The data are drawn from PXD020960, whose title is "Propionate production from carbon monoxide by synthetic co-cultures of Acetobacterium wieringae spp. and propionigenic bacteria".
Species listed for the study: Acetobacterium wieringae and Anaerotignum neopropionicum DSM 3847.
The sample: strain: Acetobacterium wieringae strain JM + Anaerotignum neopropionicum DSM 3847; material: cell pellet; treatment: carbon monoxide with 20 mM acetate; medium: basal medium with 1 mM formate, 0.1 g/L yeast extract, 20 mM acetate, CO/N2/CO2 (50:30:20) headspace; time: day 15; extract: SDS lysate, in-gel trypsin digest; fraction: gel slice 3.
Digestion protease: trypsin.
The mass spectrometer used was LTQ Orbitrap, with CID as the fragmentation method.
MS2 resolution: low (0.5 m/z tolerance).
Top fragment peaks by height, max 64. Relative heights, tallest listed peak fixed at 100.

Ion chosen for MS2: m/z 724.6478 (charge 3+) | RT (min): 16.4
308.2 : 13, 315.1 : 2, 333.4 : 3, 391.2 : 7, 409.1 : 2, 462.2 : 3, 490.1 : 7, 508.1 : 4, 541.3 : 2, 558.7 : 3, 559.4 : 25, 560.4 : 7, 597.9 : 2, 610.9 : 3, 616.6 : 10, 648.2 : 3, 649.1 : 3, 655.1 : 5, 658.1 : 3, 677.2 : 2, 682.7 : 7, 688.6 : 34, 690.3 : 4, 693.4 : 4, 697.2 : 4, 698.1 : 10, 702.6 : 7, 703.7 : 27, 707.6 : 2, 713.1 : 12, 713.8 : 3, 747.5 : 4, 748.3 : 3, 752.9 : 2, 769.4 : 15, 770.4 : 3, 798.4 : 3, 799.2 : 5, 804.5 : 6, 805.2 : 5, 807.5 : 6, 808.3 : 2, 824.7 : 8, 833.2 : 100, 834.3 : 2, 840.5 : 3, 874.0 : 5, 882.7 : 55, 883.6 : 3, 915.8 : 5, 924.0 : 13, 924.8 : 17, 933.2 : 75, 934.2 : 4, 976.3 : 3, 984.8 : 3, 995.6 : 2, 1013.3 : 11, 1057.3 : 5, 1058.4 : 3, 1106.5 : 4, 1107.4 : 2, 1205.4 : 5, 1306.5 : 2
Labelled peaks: 833.2 [y16 2+]; 933.2 [y18 2+]; 882.7 [y17 2+]; 559.4 [y5]; 924.8 [y18-NH3 2+]; 769.4 [y7]; 924.0 [y18-H2O 2+]; 308.2 [b2]; 1013.3 [y19 2+ or b19 2+]; 824.7 [y16-NH3 2+]; 560.4 [y5 isotope]; 804.5 [y15 2+]; 807.5 [b15 2+]; 508.1 [b4]; 690.3 [y13 2+]; 747.5 [y14 2+]; 840.5 [y8]; 770.4 [y7 isotope]; 462.2 [y4]; 333.4 [y3]; 597.9 [y11 2+]; 409.1 [b3]; 541.3 [y5-H2O]
Top candidate: M(+15.99)C(+57.02)TVGNNANHGC(+57.02)APIPEEGK - 0.99
Modifications: oxidation on M1, carbamidomethylation on C2 and carbamidomethylation on C12 | Formula: C86H138N28O32S3 | Precursor error: +1.0 ppm | Share of listed intensity explained: 62% | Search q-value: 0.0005 | Observed mass: 2170.922 Da | Order not fixed by the main ion series: M1-C2, A8-N9, H10-C12, P14-I15, E18-K20